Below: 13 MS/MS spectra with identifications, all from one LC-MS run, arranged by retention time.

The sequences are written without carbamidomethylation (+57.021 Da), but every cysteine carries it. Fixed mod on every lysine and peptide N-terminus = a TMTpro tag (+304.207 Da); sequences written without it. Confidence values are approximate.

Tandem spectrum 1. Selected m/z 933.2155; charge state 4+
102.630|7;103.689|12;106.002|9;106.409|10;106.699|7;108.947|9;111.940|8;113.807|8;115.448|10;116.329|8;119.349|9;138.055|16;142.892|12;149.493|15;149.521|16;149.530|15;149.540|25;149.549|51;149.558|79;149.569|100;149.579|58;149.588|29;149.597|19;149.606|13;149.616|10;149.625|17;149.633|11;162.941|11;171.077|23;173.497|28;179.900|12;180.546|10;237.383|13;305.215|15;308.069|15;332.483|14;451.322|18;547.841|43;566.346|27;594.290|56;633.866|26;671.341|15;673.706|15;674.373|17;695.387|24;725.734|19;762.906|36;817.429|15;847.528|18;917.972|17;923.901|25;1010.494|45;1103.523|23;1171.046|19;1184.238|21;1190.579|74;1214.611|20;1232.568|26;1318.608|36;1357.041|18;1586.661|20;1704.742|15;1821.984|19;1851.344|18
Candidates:
- IKEDGDEEGEGEEAEDEEQRGPELK - 90%
Modifications: only the fixed ones; Molecular formula: C137[13C]21H252N34[15N]6O62; Mass error: +0.2 ppm; Explained intensity: 26%; Residues whose order the peaks leave open: I1-D4, G5-D6, G9-E10, G11-A14, E15-D16, Q19-R20, G21-L24
Annotated peaks: whole tag (305.215); y1+ (451.322); b4++ (547.841); y7++ (566.346); b6++ (633.866); y9++ (695.387); b8++ (762.906); y11++ (817.429); y5+ (847.528); y15++ (1010.494); y17++ (1103.523); b16++ (1171.046); y19++ (1232.568); y21++ (1318.608)

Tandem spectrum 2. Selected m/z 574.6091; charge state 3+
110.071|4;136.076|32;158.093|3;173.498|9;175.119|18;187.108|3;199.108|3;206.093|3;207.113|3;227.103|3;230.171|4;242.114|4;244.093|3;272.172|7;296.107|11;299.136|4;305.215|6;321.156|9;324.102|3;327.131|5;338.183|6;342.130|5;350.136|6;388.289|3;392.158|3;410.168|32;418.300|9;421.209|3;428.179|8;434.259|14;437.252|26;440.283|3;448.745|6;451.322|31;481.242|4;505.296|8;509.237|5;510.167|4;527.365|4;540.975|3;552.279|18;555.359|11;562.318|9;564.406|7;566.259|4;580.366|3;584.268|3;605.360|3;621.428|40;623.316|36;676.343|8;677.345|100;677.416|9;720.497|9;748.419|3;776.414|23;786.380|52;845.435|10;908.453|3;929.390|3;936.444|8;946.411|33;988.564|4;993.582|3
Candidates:
- EAGDVCYADVYR - 99%
Modifications: only the fixed ones; Molecular formula: C68[13C]7H113N17[15N]2O25S; Mass error: +0.2 ppm; Explained intensity: 61%; Residues whose order the peaks leave open: none
Annotated peaks: immonium Y (136.076); y1-NH3+ (158.093); y1+ (175.119); internal-AGD (244.093); internal-CY-CO (296.107); whole tag (305.215); y2-NH3+ (321.156); internal-CY (324.102); y2+ (338.183); internal-YAD (350.136); b1+ (434.259); y3+ (437.252); b2+ (505.296); internal-CYAD (510.167); y4+ (552.279); b3+ (562.318); y5+ (623.316); b4+ (677.345); a5+ (748.419); b5+ (776.414); y6+ (786.380); a6+ (908.453); y7-NH3+ (929.390); b6+ (936.444); y7+ (946.411)

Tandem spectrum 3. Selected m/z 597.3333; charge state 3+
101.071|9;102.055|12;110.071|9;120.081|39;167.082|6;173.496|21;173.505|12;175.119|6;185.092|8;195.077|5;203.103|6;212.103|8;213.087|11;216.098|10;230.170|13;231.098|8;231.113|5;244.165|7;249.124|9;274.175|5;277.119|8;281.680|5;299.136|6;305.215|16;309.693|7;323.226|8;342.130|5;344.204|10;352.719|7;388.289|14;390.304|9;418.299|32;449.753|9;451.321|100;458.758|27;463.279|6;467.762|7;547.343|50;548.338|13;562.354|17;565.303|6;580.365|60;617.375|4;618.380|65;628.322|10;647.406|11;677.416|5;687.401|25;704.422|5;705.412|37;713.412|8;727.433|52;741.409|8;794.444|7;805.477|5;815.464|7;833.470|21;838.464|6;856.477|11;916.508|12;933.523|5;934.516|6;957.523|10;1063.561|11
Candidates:
- IEASQTEFEK - 99%
Modifications: only the fixed ones; Molecular formula: C67[13C]14H130N14[15N]4O26; Mass error: +1.4 ppm; Explained intensity: 70%; Residues whose order the peaks leave open: none
Annotated peaks: immonium Q (101.071); immonium E (102.055); immonium F (120.081); internal-TE-CO (203.103); internal-TE-H2O (213.087); internal-SQ (216.098); internal-TE (231.098); internal-EF-CO (249.124); internal-EF (277.119); y2-H2O++ (281.680); whole tag (305.215); a1+ (390.304); b1+ (418.299); y1+ (451.321); b2+ (547.343); y2-H2O+ (562.354); y2+ (580.365); b3+ (618.380); a4+ (677.416); b4-H2O+ (687.401); b4+ (705.412); y3+ (727.433); a5+ (805.477); b5-H2O+ (815.464); b5+ (833.470); y4-H2O+ (838.464); y4+ (856.477); b6-H2O+ (916.508); b6+ (934.516); y5+ (957.523); b7+ (1063.561)

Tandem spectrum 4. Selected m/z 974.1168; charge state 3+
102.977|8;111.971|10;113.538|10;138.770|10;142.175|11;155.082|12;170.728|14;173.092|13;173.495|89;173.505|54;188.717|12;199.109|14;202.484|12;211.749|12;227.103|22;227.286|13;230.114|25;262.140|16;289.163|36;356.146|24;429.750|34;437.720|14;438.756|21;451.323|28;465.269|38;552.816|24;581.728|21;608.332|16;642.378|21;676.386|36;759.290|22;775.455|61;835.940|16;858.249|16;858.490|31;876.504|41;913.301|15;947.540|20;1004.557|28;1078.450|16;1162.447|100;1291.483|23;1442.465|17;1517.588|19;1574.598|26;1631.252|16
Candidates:
- LEEVTAGTQLGPEEPCEQEDDNR - 90%
Modifications: only the fixed ones; Molecular formula: C113[13C]7H191N31[15N]2O49S; Mass error: -2.7 ppm; Explained intensity: 51%; Residues whose order the peaks leave open: L1-E3, T8-L10, P12-E13, P15-D21, N22-R23
Annotated peaks: internal-GP (155.082); internal-TA (173.092); internal-PE-CO (199.109); internal-PE (227.103); internal-TQ (230.114); y2+ (289.163); internal-PEE (356.146); y9++ (581.728); b3+ (676.386); y12++ (759.290); b4+ (775.455); b5-H2O+ (858.490); b5+ (876.504); b6+ (947.540); b7+ (1004.557); y9+ (1162.447); y10+ (1291.483); y12+ (1517.588); y13+ (1574.598)

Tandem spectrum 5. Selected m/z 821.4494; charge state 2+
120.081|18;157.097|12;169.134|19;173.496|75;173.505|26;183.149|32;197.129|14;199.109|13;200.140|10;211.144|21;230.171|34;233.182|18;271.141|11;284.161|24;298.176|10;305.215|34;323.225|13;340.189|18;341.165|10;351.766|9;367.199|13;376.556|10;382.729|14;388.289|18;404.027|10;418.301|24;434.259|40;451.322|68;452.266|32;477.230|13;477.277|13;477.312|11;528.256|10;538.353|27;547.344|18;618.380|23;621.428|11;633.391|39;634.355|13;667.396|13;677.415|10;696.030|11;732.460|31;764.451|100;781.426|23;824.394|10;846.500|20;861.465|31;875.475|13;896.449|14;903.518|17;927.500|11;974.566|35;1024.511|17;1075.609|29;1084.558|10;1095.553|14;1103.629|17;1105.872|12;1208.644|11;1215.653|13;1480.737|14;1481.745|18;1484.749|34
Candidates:
- ELAENNHILER - 90%
Modifications: only the fixed ones; Molecular formula: C64[13C]7H117N19[15N]2O23; Mass error: +2.2 ppm; Explained intensity: 17%; Residues whose order the peaks leave open: E4-N5, H7-R11
Annotated peaks: whole tag (305.215); b1+ (434.259); b2+ (547.344); b3+ (618.380); y5+ (667.396); y6+ (781.426); b5+ (861.465); y8+ (1024.511); y9+ (1095.553); y10+ (1208.644)

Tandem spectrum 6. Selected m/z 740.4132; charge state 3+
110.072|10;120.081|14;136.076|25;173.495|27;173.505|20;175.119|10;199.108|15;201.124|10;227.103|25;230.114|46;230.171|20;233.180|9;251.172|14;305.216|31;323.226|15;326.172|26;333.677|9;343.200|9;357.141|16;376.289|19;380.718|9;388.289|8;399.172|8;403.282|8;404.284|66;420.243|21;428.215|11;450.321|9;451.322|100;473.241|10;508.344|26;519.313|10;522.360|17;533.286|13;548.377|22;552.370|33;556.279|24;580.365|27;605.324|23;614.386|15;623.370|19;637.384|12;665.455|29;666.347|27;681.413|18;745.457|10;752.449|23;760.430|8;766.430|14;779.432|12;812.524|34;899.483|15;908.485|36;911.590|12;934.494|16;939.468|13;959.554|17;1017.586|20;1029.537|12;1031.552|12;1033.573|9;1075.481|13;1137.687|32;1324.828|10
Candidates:
- VPPFVDLNVSSHDGK - 99%
Modifications: only the fixed ones; Molecular formula: C88[13C]14H161N21[15N]4O29; Mass error: -2.9 ppm; Explained intensity: 34%; Residues whose order the peaks leave open: P2-F4, V5-D6, L7-N8
Annotated peaks: immonium H (110.072); immonium F (120.081); whole tag (305.216); a1+ (376.289); y4++ (380.718); b1+ (404.284); y1+ (451.322); y2+ (508.344); internal-PPFVD (556.279); y3+ (623.370); b4+ (745.457); y4+ (760.430); y14-H2O++ (899.483); y14++ (908.485); y6+ (934.494); b6+ (959.554); y7+ (1033.573)
Apparently also in the isolation window: DVM[+15.9949]ICPDTSLEDAK (3+), giving b2+ (519.313); y2+ (522.360); y3+ (637.384); b3+ (666.347); y4+ (766.430); b4+ (779.432); b5+ (939.468)

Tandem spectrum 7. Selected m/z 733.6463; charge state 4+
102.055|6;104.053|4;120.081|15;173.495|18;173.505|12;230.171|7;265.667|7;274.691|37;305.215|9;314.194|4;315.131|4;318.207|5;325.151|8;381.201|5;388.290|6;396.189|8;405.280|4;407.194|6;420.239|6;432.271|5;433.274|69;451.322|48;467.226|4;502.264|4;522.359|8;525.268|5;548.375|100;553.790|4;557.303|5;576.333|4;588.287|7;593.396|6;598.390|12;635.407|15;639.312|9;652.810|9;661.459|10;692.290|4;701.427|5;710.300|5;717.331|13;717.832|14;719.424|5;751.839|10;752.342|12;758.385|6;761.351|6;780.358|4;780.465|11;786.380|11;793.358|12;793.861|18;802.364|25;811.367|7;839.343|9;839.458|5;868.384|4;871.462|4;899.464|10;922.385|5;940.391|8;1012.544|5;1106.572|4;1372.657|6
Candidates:
- QPPPDSSEETPPTTQNFIIPK - 90%
Modifications: only the fixed ones; Molecular formula: C119[13C]14H209N27[15N]4O42; Mass error: +1.3 ppm; Explained intensity: 47%; Residues whose order the peaks leave open: P2-D5, S6-T10, P11-I18
Annotated peaks: immonium E (102.055); immonium F (120.081); y2++ (274.691); whole tag (305.215); a1+ (405.280); internal-PPPD (407.194); b1+ (433.274); y1+ (451.322); internal-PPTTQ (525.268); y2+ (548.375); internal-PPTTQN (639.312); y3+ (661.459); y11++ (780.465); b5+ (839.458); b10+ (1372.657)

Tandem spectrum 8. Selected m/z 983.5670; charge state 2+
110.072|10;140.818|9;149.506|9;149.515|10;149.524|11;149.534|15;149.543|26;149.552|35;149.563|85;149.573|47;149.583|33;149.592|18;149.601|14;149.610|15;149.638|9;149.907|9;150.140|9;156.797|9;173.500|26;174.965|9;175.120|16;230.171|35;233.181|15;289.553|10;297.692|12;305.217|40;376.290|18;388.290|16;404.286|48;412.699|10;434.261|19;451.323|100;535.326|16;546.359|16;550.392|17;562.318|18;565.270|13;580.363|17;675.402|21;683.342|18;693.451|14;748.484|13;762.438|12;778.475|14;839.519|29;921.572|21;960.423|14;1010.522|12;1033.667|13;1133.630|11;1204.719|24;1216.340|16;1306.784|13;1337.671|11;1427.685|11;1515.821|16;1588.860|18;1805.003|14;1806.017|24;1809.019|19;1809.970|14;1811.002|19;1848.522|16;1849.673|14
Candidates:
- EQISPLETALEK - 99%
Modifications: only the fixed ones; Molecular formula: C75[13C]14H150N16[15N]4O28; Mass error: -4.3 ppm; Explained intensity: 22%; Residues whose order the peaks leave open: P5-A9
Annotated peaks: whole tag (305.217); b1+ (434.261); y1+ (451.323); b2+ (562.318); y2+ (580.363); b3+ (675.402); y3+ (693.451); b4+ (762.438); y8+ (1204.719); b11+ (1515.821)

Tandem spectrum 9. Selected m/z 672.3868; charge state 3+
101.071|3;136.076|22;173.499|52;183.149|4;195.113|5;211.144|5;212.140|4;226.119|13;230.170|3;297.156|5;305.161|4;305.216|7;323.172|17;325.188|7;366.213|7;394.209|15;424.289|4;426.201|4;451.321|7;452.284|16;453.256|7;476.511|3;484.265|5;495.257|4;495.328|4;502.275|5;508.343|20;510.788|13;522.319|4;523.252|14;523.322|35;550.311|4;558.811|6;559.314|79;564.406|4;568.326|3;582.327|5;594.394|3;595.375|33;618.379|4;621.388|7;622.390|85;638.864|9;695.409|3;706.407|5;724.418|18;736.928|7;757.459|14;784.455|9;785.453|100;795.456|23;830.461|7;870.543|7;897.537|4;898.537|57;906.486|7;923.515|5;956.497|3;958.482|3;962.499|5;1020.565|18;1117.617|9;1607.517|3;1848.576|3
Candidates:
- FAVYLPPQAESGK - 99%
Modifications: only the fixed ones; Molecular formula: C82[13C]14H149N17[15N]4O25; Mass error: +0.1 ppm; Explained intensity: 79%; Residues whose order the peaks leave open: none
Annotated peaks: immonium Q (101.071); immonium Y (136.076); internal-LP-CO (183.149); internal-PP (195.113); internal-LP (211.144); internal-PQ (226.119); internal-PQA (297.156); whole tag (305.216); internal-PPQ (323.172); internal-PPQA (394.209); a1+ (424.289); internal-PQAE (426.201); y1+ (451.321); b1+ (452.284); y6-H2O++ (453.256); a2+ (495.328); y7-NH3++ (502.275); y2+ (508.343); y7++ (510.788); internal-PPQAE (523.252); b2+ (523.322); y8-H2O++ (550.311); y8++ (559.314); a3+ (594.394); y3+ (595.375); b3+ (622.390); y4-H2O+ (706.407); y4+ (724.418); a4+ (757.459); b4+ (785.453); y5+ (795.456); a5+ (870.543); b5+ (898.537); y6-NH3+ (906.486); y6+ (923.515); y7+ (1020.565); y8+ (1117.617)

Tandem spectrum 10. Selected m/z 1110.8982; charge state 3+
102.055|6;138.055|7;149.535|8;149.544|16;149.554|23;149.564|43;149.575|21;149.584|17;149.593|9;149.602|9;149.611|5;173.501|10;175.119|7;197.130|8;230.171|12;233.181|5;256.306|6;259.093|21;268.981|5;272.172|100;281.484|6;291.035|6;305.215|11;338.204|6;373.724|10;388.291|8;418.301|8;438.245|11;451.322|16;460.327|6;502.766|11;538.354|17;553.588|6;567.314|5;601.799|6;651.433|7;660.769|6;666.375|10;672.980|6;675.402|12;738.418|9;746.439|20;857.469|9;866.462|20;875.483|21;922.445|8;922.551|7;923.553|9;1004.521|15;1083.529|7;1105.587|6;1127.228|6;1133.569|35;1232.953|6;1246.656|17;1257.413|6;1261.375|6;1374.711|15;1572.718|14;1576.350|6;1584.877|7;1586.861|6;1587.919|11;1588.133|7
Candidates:
- LQEAEEELQLPPEGTVGGQFSTADIDPR - 90%
Modifications: only the fixed ones; Molecular formula: C138[13C]7H229N35[15N]2O52; Mass error: +4.2 ppm; Explained intensity: 36%; Residues whose order the peaks leave open: Q2-E3, P11-D26
Annotated peaks: immonium E (102.055); y1+ (175.119); y2+ (272.172); whole tag (305.215); b1+ (418.301); b3+ (675.402); b4+ (746.439); b5-H2O+ (857.469); b5+ (875.483); y18++ (922.445); b6+ (1004.521); b7+ (1133.569); b8+ (1246.656); b9+ (1374.711)

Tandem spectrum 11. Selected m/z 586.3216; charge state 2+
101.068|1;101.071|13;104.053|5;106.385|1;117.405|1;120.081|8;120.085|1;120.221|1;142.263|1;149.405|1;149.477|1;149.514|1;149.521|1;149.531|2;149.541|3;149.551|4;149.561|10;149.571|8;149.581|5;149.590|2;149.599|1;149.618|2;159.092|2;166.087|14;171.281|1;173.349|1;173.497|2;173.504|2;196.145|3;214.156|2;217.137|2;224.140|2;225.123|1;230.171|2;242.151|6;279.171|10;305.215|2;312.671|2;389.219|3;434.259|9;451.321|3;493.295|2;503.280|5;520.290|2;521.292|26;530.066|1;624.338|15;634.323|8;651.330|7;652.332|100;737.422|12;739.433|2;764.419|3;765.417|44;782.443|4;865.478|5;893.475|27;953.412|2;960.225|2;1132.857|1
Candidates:
- ESMIQLF - 99%
Modifications: only the fixed ones; Molecular formula: C47[13C]7H87N9[15N]2O15S; Mass error: +0.6 ppm; Explained intensity: 77%; Residues whose order the peaks leave open: none
Annotated peaks: immonium Q (101.071); immonium M (104.053); immonium F (120.081); y1+ (166.087); internal-IQ-CO (214.156); internal-IQ (242.151); y2+ (279.171); whole tag (305.215); y3-H2O+ (389.219); b1+ (434.259); a2+ (493.295); b2-H2O+ (503.280); b2+ (521.292); a3+ (624.338); b3-H2O+ (634.323); b3+ (652.332); a4+ (737.422); b4+ (765.417); a5+ (865.478); b5+ (893.475)

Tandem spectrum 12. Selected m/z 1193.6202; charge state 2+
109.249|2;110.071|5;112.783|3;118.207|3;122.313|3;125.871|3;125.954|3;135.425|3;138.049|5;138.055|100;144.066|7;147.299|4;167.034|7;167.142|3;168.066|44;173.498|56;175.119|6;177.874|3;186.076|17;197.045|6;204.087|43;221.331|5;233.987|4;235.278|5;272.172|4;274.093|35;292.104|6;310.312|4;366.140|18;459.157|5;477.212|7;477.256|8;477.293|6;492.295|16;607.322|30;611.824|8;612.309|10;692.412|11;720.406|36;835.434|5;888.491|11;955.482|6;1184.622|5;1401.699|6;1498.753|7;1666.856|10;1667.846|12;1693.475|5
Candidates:
- GMNLPAPPGVTPDDLDAFVR - 90%
Modifications: only the fixed ones; Molecular formula: C100[13C]7H169N25[15N]2O32S; Mass error: -2.7 ppm; Explained intensity: 25%; Residues whose order the peaks leave open: G1-N3, P5-A6, P8-D13, L15-D16, A17-V19
Annotated peaks: y1+ (175.119); y4+ (492.295); b3+ (607.322); a4+ (692.412); b4+ (720.406); y7+ (835.434); b6+ (888.491); prec-H2O++ (1184.622); y13+ (1401.699); y14+ (1498.753); b14+ (1666.856); b14+ M+1 (1667.846)

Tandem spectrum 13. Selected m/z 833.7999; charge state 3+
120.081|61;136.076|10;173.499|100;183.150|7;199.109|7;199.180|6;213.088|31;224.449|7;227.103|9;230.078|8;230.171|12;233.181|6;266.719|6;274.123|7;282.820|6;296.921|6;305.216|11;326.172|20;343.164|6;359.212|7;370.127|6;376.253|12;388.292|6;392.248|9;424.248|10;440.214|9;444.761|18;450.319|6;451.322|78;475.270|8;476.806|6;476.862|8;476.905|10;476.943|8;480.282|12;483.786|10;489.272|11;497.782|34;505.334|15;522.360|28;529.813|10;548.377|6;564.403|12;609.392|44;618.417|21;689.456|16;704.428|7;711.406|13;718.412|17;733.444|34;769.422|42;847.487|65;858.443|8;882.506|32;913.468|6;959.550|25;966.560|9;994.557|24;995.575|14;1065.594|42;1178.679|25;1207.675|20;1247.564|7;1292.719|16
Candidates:
- SLIDNFALNPDILCSAK - 99%
Modifications: only the fixed ones; Molecular formula: C99[13C]14H185N23[15N]4O33S; Mass error: +3.1 ppm; Explained intensity: 57%; Residues whose order the peaks leave open: P10-I12
Annotated peaks: immonium F (120.081); internal-PD (213.088); internal-DN (230.078); internal-LC (274.123); whole tag (305.216); internal-PDI (326.172); internal-IDN (343.164); b1+ (392.248); internal-LNPD (440.214); y1+ (451.322); b2+ (505.334); y2+ (522.360); y3+ (609.392); b3+ (618.417); b4+ (733.444); y4+ (769.422); b5+ (847.487); y5+ (882.506); a6+ (966.560); b6+ (994.557); b7+ (1065.594); b8+ (1178.679); y8+ (1207.675); b9+ (1292.719)

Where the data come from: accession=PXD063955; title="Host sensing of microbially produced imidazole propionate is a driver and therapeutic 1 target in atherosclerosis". The analysed material came from Mus musculus. Digestion protease: trypsin. Fragment spectra were generated by HCD and measured on Orbitrap Fusion.